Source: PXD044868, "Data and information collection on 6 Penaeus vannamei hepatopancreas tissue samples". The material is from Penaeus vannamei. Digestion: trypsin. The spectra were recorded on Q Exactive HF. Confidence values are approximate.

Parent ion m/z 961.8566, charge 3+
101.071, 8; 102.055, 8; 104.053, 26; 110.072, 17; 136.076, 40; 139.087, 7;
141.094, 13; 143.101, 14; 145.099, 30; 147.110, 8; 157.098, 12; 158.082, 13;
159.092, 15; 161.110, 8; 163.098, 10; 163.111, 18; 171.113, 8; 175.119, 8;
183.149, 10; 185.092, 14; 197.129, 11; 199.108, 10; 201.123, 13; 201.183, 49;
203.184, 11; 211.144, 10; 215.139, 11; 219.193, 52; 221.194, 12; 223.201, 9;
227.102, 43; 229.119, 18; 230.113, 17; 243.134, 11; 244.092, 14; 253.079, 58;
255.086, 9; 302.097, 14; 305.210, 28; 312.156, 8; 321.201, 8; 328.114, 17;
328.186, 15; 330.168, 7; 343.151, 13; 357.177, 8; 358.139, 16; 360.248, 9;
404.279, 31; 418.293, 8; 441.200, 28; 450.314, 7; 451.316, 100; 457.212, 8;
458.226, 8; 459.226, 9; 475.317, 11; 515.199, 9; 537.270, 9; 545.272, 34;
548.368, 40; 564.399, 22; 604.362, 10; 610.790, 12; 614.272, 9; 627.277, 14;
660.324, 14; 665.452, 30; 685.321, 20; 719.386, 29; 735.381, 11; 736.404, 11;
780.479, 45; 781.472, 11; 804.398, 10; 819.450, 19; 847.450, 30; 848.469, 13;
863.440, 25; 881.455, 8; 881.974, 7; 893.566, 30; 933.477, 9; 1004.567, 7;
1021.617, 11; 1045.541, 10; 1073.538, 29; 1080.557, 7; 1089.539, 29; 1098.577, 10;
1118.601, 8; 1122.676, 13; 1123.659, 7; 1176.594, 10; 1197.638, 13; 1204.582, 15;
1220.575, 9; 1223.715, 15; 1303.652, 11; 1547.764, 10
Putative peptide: [+304.2054]-VAEDQPEM[+15.9949]VLDLTTQLDTLK[+304.2054], probability 70%; alternatively [+304.2054]-VAEDQP[+15.9949]EMVLDLTTQLDTLK[+304.2054], probability 30%
Neutral mass: 2882.548 Da
Assignments for the leading candidate: 101.071 is imm. Q, 102.055 is imm. E, 104.053 is imm. M, 312.156 is internal DLT-H2O, 328.186 is internal VLD, 330.168 is internal DLT, 357.177 is internal QLD, 404.279 is b1+, 451.316 is y1+, 458.226 is internal TQLD, 475.317 is b2+, 564.399 is y2+, 604.362 is b3+, 665.452 is y3+, 719.386 is b4+, 780.479 is y4+, 819.450 is a5+, 847.450 is b5+, 893.566 is y5+, 1021.617 is y6+, 1045.541 is a7+, 1073.538 is b7+, 1122.676 is y7+, 1220.575 is b8+, 1223.715 is y8+, 1547.764 is b11+